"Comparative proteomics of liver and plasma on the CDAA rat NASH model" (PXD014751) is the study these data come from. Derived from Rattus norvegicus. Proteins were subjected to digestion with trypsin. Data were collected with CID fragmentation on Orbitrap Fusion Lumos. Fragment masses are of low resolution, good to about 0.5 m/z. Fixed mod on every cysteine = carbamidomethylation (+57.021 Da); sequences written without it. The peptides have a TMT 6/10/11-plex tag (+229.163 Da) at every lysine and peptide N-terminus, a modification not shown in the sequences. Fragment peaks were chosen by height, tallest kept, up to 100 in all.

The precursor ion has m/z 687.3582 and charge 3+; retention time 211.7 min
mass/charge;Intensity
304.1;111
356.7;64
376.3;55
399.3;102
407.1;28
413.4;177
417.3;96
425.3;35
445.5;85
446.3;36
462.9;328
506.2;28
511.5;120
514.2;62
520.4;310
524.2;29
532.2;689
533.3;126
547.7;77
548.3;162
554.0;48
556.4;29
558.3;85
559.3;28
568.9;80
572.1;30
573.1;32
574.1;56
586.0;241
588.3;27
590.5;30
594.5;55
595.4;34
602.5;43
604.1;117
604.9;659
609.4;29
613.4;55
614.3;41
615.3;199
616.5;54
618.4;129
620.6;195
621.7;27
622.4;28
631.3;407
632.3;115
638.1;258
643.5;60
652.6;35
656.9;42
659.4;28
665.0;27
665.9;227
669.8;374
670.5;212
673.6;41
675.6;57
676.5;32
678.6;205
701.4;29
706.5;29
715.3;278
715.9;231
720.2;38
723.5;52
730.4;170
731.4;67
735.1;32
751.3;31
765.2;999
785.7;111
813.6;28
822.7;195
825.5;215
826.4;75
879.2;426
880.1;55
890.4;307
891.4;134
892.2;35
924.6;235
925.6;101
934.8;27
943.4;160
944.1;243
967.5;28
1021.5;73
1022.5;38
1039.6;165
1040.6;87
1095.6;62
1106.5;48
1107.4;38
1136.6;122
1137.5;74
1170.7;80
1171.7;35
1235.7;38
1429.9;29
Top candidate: TNLGPIVDMCVVDLER [0.99]
Formula: C85[13C]4H151N22[15N]O28S2
Bond coverage: 12 of 15
Protein match: DNA damage-binding protein 1 (Ddb1, Q9ESW0)
Location: 354-369
Observed mass: 2059.053 Da
Termini: one end was not made by the enzyme
Interpreted peaks:
765.2: b12^2+
532.2: y4
879.2: b14^2+
631.3: y5
462.9: b7^2+
520.4: b8^2+
890.4: y7
715.3: b11^2+
586.0: b9^2+
924.6: b7
665.9: b10^2+ or y11-18^2+
825.5: b6
615.3: b4
822.7: b13^2+
413.4: b6^2+
730.4: y6
1039.6: b8
943.4: b15^2+
891.4: y7 M+1
618.4: y10^2+
533.3: y4 M+1
1136.6: y9
511.5: y8^2+ or b8-18^2+
632.3: y5 M+1
304.1: y2
399.3: y3-18
925.6: b7 M+1
417.3: y3 or a2
1040.6: b8 M+1
558.3: b3
568.9: y9^2+
1170.7: b9
826.4: b6 M+1
1137.5: y9 M+1
1021.5: y8
731.4: y6 M+1
514.2: y4-18
613.4: y5-18
616.5: b4 M+1
723.5: y12^2+
1022.5: y8 M+1
1235.7: y10
1171.7: b9 M+1
559.3: b3 M+1